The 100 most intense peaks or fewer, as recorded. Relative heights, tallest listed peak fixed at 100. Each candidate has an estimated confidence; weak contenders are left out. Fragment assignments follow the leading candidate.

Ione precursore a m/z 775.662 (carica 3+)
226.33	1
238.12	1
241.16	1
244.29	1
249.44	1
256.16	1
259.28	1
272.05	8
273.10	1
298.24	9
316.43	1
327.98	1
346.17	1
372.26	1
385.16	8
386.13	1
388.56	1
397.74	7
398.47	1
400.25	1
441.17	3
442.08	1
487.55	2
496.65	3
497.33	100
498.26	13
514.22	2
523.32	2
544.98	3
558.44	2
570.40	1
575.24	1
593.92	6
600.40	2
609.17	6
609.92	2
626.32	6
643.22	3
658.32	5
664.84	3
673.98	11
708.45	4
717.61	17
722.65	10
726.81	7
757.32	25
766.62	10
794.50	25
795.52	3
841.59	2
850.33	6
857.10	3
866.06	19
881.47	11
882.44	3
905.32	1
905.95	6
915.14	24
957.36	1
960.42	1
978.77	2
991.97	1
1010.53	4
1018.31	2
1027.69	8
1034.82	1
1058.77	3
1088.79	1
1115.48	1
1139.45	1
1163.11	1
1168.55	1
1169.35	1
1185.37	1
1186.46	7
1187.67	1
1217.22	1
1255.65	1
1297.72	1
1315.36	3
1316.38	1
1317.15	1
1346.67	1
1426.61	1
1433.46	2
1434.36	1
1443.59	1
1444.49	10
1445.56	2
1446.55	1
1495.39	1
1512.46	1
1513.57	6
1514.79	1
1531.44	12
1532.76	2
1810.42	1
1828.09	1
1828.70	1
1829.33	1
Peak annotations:
y2 272.05
y5 497.33
y6 626.32
y8 794.50
y8^2+ 397.74
y9 881.47
y9^2+ 441.17
y10 1010.53
b10 1186.46
b10^2+ 593.92
b11 1315.36
b11^2+ 658.32
b12 1444.49
b12^2+ 722.65
b13 1531.44
b13^2+ 766.62
b15^2+ 850.33
b16^2+ 915.14
b19^2+ 1027.69
y10-H2O^2+ 496.65
b5-H3PO4 643.22
b10-H3PO4^2+ 544.98
b12-H3PO4^2+ 673.98
b13-H2O 1513.57
b13-H3PO4^2+ 717.61
b13-H2O^2+ 757.32
b16-H3PO4^2+ 866.06
b16-H2O^2+ 905.95
b19-H3PO4^2+ 978.77
y5 iso1 498.26
y8 iso1 795.52
y9 iso1 882.44
b11 iso1 1316.38
b12 iso1 1445.56
Potential peptides: {"[TMT6plex]-AADSS[Phospho]DSDGAEESPAEPGAPR": "35%", "[TMT6plex]-AADSSDS[Phospho]DGAEESPAEPGAPR": "30%", "[TMT6plex]-AADS[Phospho]SDSDGAEESPAEPGAPR": "30%"}
Protein match: Intron Large complex component GCFC2 (GCFC2, P16383)
Position in protein: 13-33
Protein's organism: Homo sapiens
Neutral mass: 2323.964 Da

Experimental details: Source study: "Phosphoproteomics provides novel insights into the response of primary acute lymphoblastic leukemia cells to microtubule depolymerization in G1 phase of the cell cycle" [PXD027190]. Source species: Homo sapiens. The study asks which protein expression and phosphorylation changes follow microtubule depolymerization by vincristine in G1-phase primary acute lymphoblastic leukemia cells. Elutriated G1 cells were treated with vehicle or vincristine for 12 h, with or without palbociclib pretreatment to block death induction, in biological triplicate and measured by TMT-multiplexed phosphoproteomics and total proteomics. Experimental condition: strain: ALL-5 primary acute lymphoblastic leukemia cells; material: cells (G1 phase, elutriated); health: acute lymphoblastic leukemia; medium: Iscove's Modified Dulbecco's Medium with supplements; extract: phosphopeptide enriched (TiO2 and Fe-NTA). Protease: trypsin. Spectra from Orbitrap Fusion Lumos. Fragments were measured at unit resolution, so match them within 0.5 m/z.